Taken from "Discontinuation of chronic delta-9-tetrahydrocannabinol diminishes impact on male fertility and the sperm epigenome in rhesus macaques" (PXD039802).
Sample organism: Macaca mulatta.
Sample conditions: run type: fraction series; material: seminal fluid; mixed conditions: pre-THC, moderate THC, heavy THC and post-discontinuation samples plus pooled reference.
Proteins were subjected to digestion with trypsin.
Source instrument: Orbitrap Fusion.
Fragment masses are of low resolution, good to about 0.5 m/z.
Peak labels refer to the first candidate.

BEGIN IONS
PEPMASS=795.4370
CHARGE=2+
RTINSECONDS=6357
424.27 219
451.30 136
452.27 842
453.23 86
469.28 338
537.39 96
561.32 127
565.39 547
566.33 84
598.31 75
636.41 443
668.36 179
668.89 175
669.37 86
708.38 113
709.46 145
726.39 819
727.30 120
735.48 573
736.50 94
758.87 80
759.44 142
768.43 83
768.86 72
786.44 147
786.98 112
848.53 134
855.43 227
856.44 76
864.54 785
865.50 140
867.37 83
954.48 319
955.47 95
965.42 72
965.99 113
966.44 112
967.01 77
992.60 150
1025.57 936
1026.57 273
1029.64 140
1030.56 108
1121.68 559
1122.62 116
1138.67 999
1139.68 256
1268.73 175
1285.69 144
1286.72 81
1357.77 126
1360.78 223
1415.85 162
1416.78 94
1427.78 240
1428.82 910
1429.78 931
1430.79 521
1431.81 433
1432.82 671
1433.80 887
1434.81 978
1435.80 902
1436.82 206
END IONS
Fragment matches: y3 +FFR (469.28); y4 +E (598.31); y5 +Q (726.39); y6 +E (855.43); y7 +V (954.48); y8 +A (1025.57); y9 +I (1138.67); b1 +(+304.21)-F (452.27); b2 +I (565.39); b3 +A (636.41); b4 +V (735.48); b5 +E (864.54); b6 +Q (992.60); b7 +E (1121.68); b8 +F (1268.73); b9 +F (1415.85); y3-H2O (451.30); y5-H2O (708.38); a1 (424.27); a2 (537.39); parent-H2O++ (786.44); b1 13C (453.23); b2 13C (566.33); y5 13C (727.30); b4 13C (736.50); y6 13C (856.44); b5 13C (865.50); y7 13C (955.47); y8 13C (1026.57); b7 13C (1122.62); y9 13C (1139.68); b9 13C (1416.78)
Sequences that fit:
#1 (+304.21)-FIAVEQEFFR: 0.99
Modified residues: a TMTpro tag on the N-terminus
Elemental formula: C70[13C]7H113N15[15N]2O19
Calculated monoisotopic mass: 1588.8574 Da
Error: +1.3 ppm
Bonds covered: 9 of 9
Stretches of unproven order: none